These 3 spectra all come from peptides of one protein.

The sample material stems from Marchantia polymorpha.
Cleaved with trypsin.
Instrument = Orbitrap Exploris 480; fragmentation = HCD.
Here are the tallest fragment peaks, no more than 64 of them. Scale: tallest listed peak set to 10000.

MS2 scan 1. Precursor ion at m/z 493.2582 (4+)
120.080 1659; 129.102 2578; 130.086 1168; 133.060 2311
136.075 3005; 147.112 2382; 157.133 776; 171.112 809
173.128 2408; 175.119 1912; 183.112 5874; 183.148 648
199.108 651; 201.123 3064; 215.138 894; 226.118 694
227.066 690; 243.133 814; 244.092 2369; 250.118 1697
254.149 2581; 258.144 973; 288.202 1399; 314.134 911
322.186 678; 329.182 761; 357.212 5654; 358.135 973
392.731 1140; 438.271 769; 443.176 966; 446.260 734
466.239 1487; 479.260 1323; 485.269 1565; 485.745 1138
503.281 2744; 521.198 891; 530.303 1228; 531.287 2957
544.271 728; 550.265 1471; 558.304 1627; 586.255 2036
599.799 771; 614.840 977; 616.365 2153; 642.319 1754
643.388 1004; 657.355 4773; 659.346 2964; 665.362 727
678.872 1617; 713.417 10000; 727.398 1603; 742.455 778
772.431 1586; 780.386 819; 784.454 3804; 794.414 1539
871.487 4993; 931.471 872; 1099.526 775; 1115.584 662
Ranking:
#1 KKN(deam)GDIPTDEVLQNEIR: 95%
Ions assigned:
120.080 1659 = ?; 129.102 2578 = b2 2+; 130.086 1168 = ?; 133.060 2311 = ?
136.075 3005 = ?; 147.112 2382 = ?; 157.133 776 = ?; 171.112 809 = ?
173.128 2408 = ?; 175.119 1912 = y1; 183.112 5874 = ?; 183.148 648 = ?
199.108 651 = ?; 201.123 3064 = ?; 215.138 894 = ?; 226.118 694 = ?
227.066 690 = ?; 243.133 814 = ?; 244.092 2369 = ?; 250.118 1697 = ?
254.149 2581 = ?; 258.144 973 = ?; 288.202 1399 = y2; 314.134 911 = internal PTD
322.186 678 = ?; 329.182 761 = b6 2+; 357.212 5654 = ?; 358.135 973 = ?
392.731 1140 = ?; 438.271 769 = ?; 443.176 966 = internal PTDE; 446.260 734 = ?
466.239 1487 = ?; 479.260 1323 = ?; 485.269 1565 = ?; 485.745 1138 = b9 2+
503.281 2744 = ?; 521.198 891 = ?; 530.303 1228 = ?; 531.287 2957 = y4
544.271 728 = b5; 550.265 1471 = b10 2+; 558.304 1627 = ?; 586.255 2036 = ?
599.799 771 = b11 2+; 614.840 977 = ?; 616.365 2153 = ?; 642.319 1754 = y5-NH3
643.388 1004 = ?; 657.355 4773 = b6; 659.346 2964 = y5; 665.362 727 = ?
678.872 1617 = ?; 713.417 10000 = ?; 727.398 1603 = ?; 742.455 778 = ?
772.431 1586 = y6; 780.386 819 = ?; 784.454 3804 = ?; 794.414 1539 = ?
871.487 4993 = ?; 931.471 872 = ?; 1099.526 775 = b10; 1115.584 662 = ?

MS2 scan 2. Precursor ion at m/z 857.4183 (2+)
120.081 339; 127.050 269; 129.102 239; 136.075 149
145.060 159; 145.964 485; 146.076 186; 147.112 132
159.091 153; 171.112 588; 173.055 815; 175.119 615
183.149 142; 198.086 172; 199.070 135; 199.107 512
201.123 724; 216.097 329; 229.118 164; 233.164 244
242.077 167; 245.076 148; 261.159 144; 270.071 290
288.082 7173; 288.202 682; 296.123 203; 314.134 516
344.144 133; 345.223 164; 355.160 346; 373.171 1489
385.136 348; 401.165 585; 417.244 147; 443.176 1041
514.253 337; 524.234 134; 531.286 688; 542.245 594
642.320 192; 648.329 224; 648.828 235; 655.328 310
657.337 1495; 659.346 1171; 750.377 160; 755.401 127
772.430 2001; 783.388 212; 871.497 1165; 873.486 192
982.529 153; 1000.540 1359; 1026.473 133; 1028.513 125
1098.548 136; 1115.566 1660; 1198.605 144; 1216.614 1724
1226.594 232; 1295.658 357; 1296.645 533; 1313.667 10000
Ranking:
#1 N(deam)GDIPTDEVLQNEIR: 98%
Ions assigned:
120.081 339 = ?; 127.050 269 = ?; 129.102 239 = ?; 136.075 149 = ?
145.060 159 = a2; 145.964 485 = ?; 146.076 186 = ?; 147.112 132 = ?
159.091 153 = ?; 171.112 588 = internal PT-CO; 173.055 815 = b2; 175.119 615 = y1
183.149 142 = ?; 198.086 172 = ?; 199.070 135 = ?; 199.107 512 = internal PT
201.123 724 = internal DI-CO; 216.097 329 = ?; 229.118 164 = internal DI; 233.164 244 = ?
242.077 167 = ?; 245.076 148 = internal DE; 261.159 144 = ?; 270.071 290 = b3-H2O
288.082 7173 = b3; 288.202 682 = y2; 296.123 203 = internal PTD-H2O; 314.134 516 = internal PTD
344.144 133 = internal DEV; 345.223 164 = ?; 355.160 346 = ?; 373.171 1489 = a4
385.136 348 = ?; 401.165 585 = b4; 417.244 147 = y3; 443.176 1041 = internal PTDE
514.253 337 = ?; 524.234 134 = ?; 531.286 688 = y4; 542.245 594 = internal PTDEV
642.320 192 = y5-NH3; 648.329 224 = y11-H2O 2+; 648.828 235 = y11-NH3 2+; 655.328 310 = internal PTDEVL
657.337 1495 = y11 2+; 659.346 1171 = y5; 750.377 160 = ?; 755.401 127 = y6-NH3
772.430 2001 = y6; 783.388 212 = ?; 871.497 1165 = y7; 873.486 192 = ?
982.529 153 = y8-H2O; 1000.540 1359 = y8; 1026.473 133 = ?; 1028.513 125 = ?
1098.548 136 = y9-NH3; 1115.566 1660 = y9; 1198.605 144 = y10-H2O; 1216.614 1724 = y10
1226.594 232 = ?; 1295.658 357 = y11-H2O; 1296.645 533 = y11-NH3; 1313.667 10000 = y11

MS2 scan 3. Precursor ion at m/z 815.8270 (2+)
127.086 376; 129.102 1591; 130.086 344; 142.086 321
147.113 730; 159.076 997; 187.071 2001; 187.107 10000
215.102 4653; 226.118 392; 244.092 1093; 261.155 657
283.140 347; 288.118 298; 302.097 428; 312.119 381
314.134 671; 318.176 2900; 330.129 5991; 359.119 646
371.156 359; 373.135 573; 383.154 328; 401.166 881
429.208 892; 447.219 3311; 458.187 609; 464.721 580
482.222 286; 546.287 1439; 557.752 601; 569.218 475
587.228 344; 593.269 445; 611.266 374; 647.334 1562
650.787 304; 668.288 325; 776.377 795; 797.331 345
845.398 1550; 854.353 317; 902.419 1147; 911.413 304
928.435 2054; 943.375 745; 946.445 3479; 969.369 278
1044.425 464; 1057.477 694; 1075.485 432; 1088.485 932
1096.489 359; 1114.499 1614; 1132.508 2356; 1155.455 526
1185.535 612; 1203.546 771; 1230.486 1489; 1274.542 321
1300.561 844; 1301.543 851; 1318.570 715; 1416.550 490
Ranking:
#1 DVDAGETS(ph)ETVEGNK: 99%
Ions assigned:
127.086 376 = ?; 129.102 1591 = y1-H2O; 130.086 344 = y1-NH3; 142.086 321 = ?
147.113 730 = y1; 159.076 997 = internal DA-CO; 187.071 2001 = internal DA; 187.107 10000 = a2
215.102 4653 = b2; 226.118 392 = ?; 244.092 1093 = internal DAG; 261.155 657 = y2
283.140 347 = ?; 288.118 298 = internal GET; 302.097 428 = ?; 312.119 381 = b3-H2O
314.134 671 = ?; 318.176 2900 = y3; 330.129 5991 = b3; 359.119 646 = ?
371.156 359 = ?; 373.135 573 = internal DAGE; 383.154 328 = b4-H2O; 401.166 881 = b4
429.208 892 = y4-H2O; 447.219 3311 = y4; 458.187 609 = b5; 464.721 580 = ?
482.222 286 = ?; 546.287 1439 = y5; 557.752 601 = ?; 569.218 475 = b6-H2O
587.228 344 = b6; 593.269 445 = ?; 611.266 374 = ?; 647.334 1562 = y6
650.787 304 = ?; 668.288 325 = ?; 776.377 795 = y7; 797.331 345 = ?
845.398 1550 = y8-H3PO4; 854.353 317 = ?; 902.419 1147 = ?; 911.413 304 = ?
928.435 2054 = ?; 943.375 745 = y8; 946.445 3479 = y9-H3PO4; 969.369 278 = ?
1044.425 464 = y9; 1057.477 694 = ?; 1075.485 432 = y10-H3PO4; 1088.485 932 = ?
1096.489 359 = ?; 1114.499 1614 = ?; 1132.508 2356 = y11-H3PO4; 1155.455 526 = y10-H2O
1185.535 612 = ?; 1203.546 771 = y12-H3PO4; 1230.486 1489 = y11; 1274.542 321 = ?
1300.561 844 = ?; 1301.543 851 = ?; 1318.570 715 = y13-H3PO4; 1416.550 490 = y13

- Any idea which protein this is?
  DEK-C domain-containing protein (AXG93_2958s1190, A0A176VFR9).

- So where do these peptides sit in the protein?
  KKNGDIPTDEVLQNEIR (619-635), NGDIPTDEVLQNEIR (621-635), DVDAGETSETVEGNK (752-766).

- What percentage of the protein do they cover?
  4% of the protein: 32 of 798 residues.